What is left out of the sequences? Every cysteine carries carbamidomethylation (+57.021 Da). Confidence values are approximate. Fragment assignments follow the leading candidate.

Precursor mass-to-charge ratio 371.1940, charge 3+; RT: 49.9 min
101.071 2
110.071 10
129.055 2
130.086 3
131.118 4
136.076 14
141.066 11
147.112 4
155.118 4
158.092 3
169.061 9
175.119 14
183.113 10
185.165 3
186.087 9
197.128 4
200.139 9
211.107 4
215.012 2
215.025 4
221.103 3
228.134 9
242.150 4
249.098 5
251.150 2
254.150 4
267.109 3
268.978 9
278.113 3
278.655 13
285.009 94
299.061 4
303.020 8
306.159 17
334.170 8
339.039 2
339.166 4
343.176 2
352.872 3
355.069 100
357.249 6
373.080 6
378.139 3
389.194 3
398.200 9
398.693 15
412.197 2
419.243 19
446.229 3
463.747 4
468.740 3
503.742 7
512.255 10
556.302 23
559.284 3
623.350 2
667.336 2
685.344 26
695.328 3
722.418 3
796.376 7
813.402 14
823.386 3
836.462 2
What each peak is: imm Q at 101.071 | imm H at 110.071 | a2 at 158.092 | b2-NH3 at 169.061 | y1 at 175.119 | b2 at 186.087 | y4^2+ at 278.655 | y2 at 306.159 | y5-H2O^2+ at 334.170 | y5^2+ at 343.176 | y6-H2O^2+ at 398.200 | y6-NH3^2+ at 398.693 | y3 at 419.243 | y7^2+ at 463.747 | y8-NH3^2+ at 512.255 | y4 at 556.302 | y5-H2O at 667.336 | y5 at 685.344 | y6-NH3 at 796.376 | y6 at 813.402
Candidates, best first:
1. ANLQEHLMR - 99%
Precursor error: -0.2 ppm; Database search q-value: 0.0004; Order not fixed by the main ion series: A1-N2

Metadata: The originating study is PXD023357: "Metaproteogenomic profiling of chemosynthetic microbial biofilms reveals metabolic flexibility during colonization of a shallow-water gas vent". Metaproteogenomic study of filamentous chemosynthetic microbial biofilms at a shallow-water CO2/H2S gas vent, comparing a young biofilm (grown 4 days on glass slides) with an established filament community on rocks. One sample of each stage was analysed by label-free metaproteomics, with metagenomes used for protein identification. The protein sample was treated with trypsin for digestion.